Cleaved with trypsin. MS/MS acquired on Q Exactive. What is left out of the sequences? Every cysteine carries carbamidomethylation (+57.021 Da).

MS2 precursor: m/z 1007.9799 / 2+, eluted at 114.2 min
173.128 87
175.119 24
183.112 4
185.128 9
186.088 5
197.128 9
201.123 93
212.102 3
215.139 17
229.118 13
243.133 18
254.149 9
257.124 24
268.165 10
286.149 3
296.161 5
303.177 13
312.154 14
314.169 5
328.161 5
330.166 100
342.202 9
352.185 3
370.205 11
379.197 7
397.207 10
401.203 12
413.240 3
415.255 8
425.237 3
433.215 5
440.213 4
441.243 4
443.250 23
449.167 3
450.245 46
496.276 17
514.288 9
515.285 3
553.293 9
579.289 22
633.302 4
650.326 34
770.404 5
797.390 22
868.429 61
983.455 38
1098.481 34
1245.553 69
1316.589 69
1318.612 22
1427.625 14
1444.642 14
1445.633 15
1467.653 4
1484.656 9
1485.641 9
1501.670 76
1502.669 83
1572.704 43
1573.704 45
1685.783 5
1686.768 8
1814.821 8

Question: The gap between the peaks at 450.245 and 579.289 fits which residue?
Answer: Gap: 129.044 | Match: glutamate (E) | Residue mass: 129.043

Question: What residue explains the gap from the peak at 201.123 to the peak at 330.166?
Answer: Gap: 129.043 | Match: glutamate (E) | Residue mass: 129.043

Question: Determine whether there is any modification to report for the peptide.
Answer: None.

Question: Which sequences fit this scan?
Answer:
- TVELAGQAFDDAFAEFQR: 99%

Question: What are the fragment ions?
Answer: y1 at 175.119, y2 at 303.177, y3 at 450.245, y4 at 579.289, y5 at 650.326, y6 at 797.390, y7 at 868.429, y8 at 983.455, y9 at 1098.481, y10 at 1245.553, y11 at 1316.589, y12 at 1444.642, y13 at 1501.670, y14 at 1572.704, y15 at 1685.783, y16 at 1814.821, b2 at 201.123, b3 at 330.166, b4 at 443.250, b5 at 514.288, b8 at 770.404, y2-NH3 at 286.149, y3-NH3 at 433.215, y5-NH3 at 633.302, y12-NH3 at 1427.625, b2-H2O at 183.112, b3-H2O at 312.154, b4-H2O at 425.237, b5-H2O at 496.276, b6-H2O at 553.293, a2 at 173.128, a4 at 415.255, internal-LA at 185.128, internal-GQ at 186.088, internal-EL-CO at 215.139, internal-VE at 229.118, internal-EL at 243.133, internal-AGQ at 257.124, internal-ELA-H2O at 296.161, internal-ELA at 314.169, internal-AGQA at 328.161, internal-VEL at 342.202, internal-LAGQ at 370.205, internal-VELA at 413.240, internal-AFDD at 449.167, y13 13C at 1502.669, y14 13C at 1573.704

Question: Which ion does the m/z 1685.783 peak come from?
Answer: The ion observed at m/z 1685.783 is y15. It represents the last 15 residues (LAGQAFDDAFAEFQR), charge 1+.

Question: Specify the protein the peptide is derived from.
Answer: Myomesin-1 (myom1b, A0A8M6Z7G3), residues 1340 to 1357.

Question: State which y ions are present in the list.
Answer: y1, y2, y3, y4, y5, y6, y7, y8, y9, y10, y11, y12, y13, y14, y15 and y16.

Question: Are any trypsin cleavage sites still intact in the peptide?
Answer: There are none.